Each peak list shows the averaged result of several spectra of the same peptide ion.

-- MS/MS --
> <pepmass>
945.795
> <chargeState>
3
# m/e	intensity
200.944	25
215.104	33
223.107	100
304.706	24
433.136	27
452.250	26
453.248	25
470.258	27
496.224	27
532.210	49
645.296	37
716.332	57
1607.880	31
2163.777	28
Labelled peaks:
mz,ion
223.107,y2+
716.332,b7+
532.210,b5+
645.296,b6+
215.104,b2+
496.224,y5+
452.250,internal PTGPV
Putative peptide: DVMDALAPTGPVYQAGTLSGNPIAMAAGF
Conf.: 0.60
Other contenders: none close

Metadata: Species: Escherichia coli. Spectra were acquired by HCD fragmentation.